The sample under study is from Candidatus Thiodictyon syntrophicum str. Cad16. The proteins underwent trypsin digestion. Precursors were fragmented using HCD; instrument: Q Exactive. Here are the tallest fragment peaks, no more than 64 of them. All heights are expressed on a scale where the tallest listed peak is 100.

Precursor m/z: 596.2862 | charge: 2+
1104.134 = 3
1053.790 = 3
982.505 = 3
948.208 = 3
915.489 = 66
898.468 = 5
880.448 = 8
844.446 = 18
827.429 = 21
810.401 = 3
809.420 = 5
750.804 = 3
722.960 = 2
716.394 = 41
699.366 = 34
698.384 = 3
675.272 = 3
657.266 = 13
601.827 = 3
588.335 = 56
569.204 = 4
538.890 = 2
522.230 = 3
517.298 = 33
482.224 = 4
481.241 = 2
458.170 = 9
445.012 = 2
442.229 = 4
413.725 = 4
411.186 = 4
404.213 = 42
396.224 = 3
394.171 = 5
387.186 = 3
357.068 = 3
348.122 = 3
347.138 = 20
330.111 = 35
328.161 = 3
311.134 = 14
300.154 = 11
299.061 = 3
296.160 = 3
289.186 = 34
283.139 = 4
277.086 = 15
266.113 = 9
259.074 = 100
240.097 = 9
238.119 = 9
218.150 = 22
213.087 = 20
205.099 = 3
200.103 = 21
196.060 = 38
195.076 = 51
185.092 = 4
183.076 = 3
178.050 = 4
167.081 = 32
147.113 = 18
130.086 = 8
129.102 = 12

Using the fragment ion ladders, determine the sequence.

The precursor appears at m/z 596.2862 with charge 2+; its neutral mass is 1190.558 Da.

y series (read from the C-terminus; start 19.018, water plus a proton):
y1 147.113: +128.095 = K
y2 218.150: +71.037 = A
y3 289.186: +71.036 = A
y4 404.213: +115.027 = D
y5 517.298: +113.085 = L/I
y6 588.335: +71.037 = A
y7 716.394: +128.059 = Q
y8 844.446: +128.052 = Q
y9 915.489: +71.043 = A
From the last y ion up to MH+: 276.08 = perhaps E + M(+15.99) (order unknown)

b-ion ladder, read starting at the N-terminus, from a single proton (1.007):
b2 277.086: +276.079 = perhaps E + M(+15.99) (order unknown)
b3 348.122: +71.036 = A
b 675.272: +327.150 = a gap of unknown composition

Reading, N- to C-terminus: <gap 276.079>AQQALDAAK (unresolved stretches are given as masses). Any L could be I.

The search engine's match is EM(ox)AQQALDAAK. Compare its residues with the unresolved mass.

276.079 Da is EM(ox), whose residues add up to 276.078.
Its calculated mass is 1190.560 Da, and the precursor gives 1190.558.

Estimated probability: 0.99
Annotation: 259.074 (b2-H2O+), 915.489 (y9+), 588.335 (y6+), 404.213 (y4+), 716.394 (y7+), 330.111 (b3-H2O+), 699.366 (y7-NH3+), 289.186 (y3+), 517.298 (y5+), 218.150 (y2+), 200.103 (int. AQ), 827.429 (y8-NH3+), 213.087 (b2-CH4SO+), 347.138 (int. M(ox)AQ), 844.446 (y8+), 147.113 (y1+), 277.086 (b2+), 657.266 (b6-H2O+), 129.102 (y1-H2O+), 300.154 (int. ALD), 458.170 (b4-H2O+), 130.086 (y1-NH3+), 898.468 (y9-NH3+), 413.725 (y8-H2O++), 698.384 (y7-H2O+), 348.122 (b3+), 328.161 (int. AQQ), 387.186 (y4-NH3+), 675.272 (b6+)